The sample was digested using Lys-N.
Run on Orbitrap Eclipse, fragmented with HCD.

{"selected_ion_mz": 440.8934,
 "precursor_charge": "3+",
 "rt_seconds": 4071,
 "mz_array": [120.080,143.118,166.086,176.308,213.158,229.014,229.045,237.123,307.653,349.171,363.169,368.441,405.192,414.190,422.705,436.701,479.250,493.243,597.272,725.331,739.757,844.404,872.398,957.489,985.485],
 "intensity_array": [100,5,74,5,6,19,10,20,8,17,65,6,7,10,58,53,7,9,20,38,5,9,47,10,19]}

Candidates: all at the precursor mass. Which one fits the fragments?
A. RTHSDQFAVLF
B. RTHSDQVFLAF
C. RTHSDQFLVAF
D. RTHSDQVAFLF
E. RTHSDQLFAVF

C. Count the b and y ions that match: 6 for A, 5 for B, 9 for C, 4 for D and 6 for E.

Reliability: near certain, 99%
Matched peaks: immonium F at 120.080, y1 at 166.086, internal LV at 213.158, y2 at 237.123, b6++ at 363.169, b7++ at 436.701, b8++ at 493.243, b5 at 597.272, b6 at 725.331, a7 at 844.404, b7 at 872.398, a8 at 957.489, b8 at 985.485